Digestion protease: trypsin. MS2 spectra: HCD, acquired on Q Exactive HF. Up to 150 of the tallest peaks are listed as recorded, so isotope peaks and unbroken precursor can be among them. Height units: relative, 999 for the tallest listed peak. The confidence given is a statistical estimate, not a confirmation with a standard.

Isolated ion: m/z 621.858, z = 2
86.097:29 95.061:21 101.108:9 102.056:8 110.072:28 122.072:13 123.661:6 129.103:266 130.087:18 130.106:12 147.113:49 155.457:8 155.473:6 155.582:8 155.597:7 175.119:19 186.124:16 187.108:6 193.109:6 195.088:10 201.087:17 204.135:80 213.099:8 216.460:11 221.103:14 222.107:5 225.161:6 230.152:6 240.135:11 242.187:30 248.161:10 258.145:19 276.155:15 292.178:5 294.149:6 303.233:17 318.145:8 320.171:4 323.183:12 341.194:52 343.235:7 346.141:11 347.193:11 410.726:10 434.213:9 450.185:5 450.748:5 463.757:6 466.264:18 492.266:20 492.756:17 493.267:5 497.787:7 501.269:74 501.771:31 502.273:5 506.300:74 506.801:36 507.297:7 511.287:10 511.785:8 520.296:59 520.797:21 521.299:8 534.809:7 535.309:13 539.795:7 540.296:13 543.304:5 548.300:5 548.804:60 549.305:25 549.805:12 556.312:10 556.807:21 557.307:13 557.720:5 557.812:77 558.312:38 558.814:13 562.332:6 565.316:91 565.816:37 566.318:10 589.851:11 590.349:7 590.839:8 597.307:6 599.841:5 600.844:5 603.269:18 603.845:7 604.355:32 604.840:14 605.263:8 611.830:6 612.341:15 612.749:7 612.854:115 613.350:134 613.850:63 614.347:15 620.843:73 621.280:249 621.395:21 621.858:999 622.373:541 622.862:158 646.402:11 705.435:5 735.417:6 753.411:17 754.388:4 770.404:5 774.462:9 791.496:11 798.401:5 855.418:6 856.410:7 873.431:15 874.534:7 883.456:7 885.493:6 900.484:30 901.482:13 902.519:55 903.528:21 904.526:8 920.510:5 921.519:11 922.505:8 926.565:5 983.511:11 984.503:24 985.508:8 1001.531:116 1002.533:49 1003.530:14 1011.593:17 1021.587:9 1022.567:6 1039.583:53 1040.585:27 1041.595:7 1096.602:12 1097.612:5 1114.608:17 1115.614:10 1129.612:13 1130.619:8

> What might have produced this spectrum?
IKTFRQQHGK
Match probability: 99%

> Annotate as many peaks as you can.
147.113  y1 +K
204.135  y2 +G
341.194  y3 +H
597.307  y5 +QQ
753.411  y6 +R
900.484  y7 +F
450.748  y7 2+
1001.531  y8 +T
501.269  y8 2+
1129.612  y9 +K
565.316  y9 2+
242.187  b2 +IK
343.235  b3 +T
646.402  b5 +FR
774.462  b6 +Q
902.519  b7 +Q
1039.583  b8 +H
520.296  b8 2+
1096.602  b9 +G
548.804  b9 2+
129.103  y1-H2O
130.087  y1-NH3
186.124  y2-H2O
187.108  y2-NH3
323.183  y3-H2O
883.456  y7-NH3
983.511  y8-H2O
984.503  y8-NH3
492.266  y8-H2O 2+
492.756  y8-NH3 2+
556.312  y9-H2O 2+
556.807  y9-NH3 2+
225.161  b2-NH3
885.493  b7-NH3
1022.567  b8-NH3
511.287  b8-H2O 2+
539.795  b9-H2O 2+
540.296  b9-NH3 2+
1011.593  a8
612.854  precursor-H2O 2+
613.350  precursor-NH3 2+
621.858  precursor 2+
195.088  int. HG
230.152  int. KT
86.097  Imm-L/I
101.108  Imm-K
110.072  Imm-H
130.106  y1-H2O isotope
501.771  y8 2+ isotope
502.273  y8 2+ 2nd isotope
511.785  b8-H2O 2+ isotope
520.797  b8 2+ isotope
521.299  b8 2+ 2nd isotope
549.305  b9 2+ isotope
549.805  b9 2+ 2nd isotope
557.307  y9-NH3 2+ isotope
565.816  y9 2+ isotope
566.318  y9 2+ 2nd isotope
613.850  precursor-NH3 2+ isotope
614.347  precursor-NH3 2+ 2nd isotope
901.482  y7 isotope
903.528  b7 isotope
904.526  b7 2nd isotope
985.508  y8-NH3 isotope
1002.533  y8 isotope
1003.530  y8 2nd isotope
1040.585  b8 isotope
1041.595  b8 2nd isotope
1097.612  b9 isotope
1130.619  y9 isotope